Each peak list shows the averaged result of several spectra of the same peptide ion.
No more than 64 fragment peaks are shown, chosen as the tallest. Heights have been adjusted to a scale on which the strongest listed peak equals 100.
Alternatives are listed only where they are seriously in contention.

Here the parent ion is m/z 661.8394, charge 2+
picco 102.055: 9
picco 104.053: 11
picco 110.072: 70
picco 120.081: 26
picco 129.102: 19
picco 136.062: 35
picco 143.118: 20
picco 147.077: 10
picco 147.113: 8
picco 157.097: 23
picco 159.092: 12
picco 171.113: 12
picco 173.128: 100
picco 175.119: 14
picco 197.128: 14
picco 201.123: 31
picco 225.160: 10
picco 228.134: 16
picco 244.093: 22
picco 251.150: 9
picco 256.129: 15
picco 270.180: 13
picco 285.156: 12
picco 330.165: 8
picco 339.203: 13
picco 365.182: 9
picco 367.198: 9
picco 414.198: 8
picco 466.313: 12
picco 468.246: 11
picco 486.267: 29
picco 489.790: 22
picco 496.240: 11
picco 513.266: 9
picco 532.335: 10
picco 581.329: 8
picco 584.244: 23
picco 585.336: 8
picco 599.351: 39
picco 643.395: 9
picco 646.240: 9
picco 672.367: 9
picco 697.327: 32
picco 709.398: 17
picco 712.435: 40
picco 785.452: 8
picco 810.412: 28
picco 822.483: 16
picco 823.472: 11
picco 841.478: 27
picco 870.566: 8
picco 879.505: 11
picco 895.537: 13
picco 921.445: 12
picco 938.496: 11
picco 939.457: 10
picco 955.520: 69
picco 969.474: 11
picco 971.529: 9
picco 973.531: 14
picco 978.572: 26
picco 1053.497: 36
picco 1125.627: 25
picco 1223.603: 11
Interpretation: VGINELLRT[+79.9663]ID
ID confidence: 0.99
Formula: C54H96N15O21P
Intensity explained: 52%
Taxon: Escherichia coli
Peak identities: 584.24 y4+; 697.33 y5+; 810.41 y6+; 939.46 y7+; 1053.50 y8+; 1223.60 y10+; 157.10 b2+; 270.18 b3+; 513.27 b5+; 895.54 b8+; 330.17 y3-H3PO4+; 486.27 y4-H3PO4+; 599.35 y5-H3PO4+; 712.44 y6-H3PO4+; 841.48 y7-H3PO4+; 921.45 y7-H2O+; 955.52 y8-H3PO4+; 1125.63 y10-H3PO4+; 367.20 b4-NH3+; 496.24 b5-NH3+; 978.57 b9-H3PO4+; 489.79 b9-H3PO4++; 129.10 a2+; 143.12 internal GI-CO; 171.11 internal GI; 228.13 internal IN; 244.09 internal NE; 285.16 internal GIN; 414.20 internal GINE; 102.06 Imm-E

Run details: This sample is of Escherichia coli origin. Fragmented using HCD.